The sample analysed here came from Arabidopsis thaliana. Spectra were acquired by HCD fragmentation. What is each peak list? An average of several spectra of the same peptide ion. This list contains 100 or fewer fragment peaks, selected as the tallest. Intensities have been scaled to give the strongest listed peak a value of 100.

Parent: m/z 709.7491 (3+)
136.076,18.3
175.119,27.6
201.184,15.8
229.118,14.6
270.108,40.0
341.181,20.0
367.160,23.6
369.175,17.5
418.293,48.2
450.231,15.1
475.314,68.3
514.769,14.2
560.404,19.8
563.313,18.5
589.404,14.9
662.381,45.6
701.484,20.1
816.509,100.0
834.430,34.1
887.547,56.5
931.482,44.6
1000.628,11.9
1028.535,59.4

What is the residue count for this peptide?
18 residues in total.

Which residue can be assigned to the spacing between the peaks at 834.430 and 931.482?
Observed difference: 97.052. Matching residue: proline (P). Residue mass: 97.053.

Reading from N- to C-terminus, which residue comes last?
Arginine [R].

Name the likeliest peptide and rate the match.
[+304.2054]-LGLIDALVPPGDVLSTSR 99%

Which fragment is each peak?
{"175.119": "y1", "229.118": "internal ID", "270.108": "internal PGD", "367.160": "internal PPGD", "369.175": "internal PGDV", "418.293": "b1", "450.231": "y4", "475.314": "b2", "514.769": "y10^2", "560.404": "a3", "563.313": "y5", "662.381": "y6", "701.484": "b4", "816.509": "b5", "834.430": "y8", "887.547": "b6", "931.482": "y9", "1000.628": "b7", "1028.535": "y10"}

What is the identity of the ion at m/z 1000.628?
mz=1000.628; ion=b7; description=the first 7 residues (LGLIDAL), charge 1+

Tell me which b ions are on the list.
b1, b2, b4, b5, b6 and b7.

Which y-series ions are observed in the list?
y1, y4, y5, y6, y8, y9 and y10.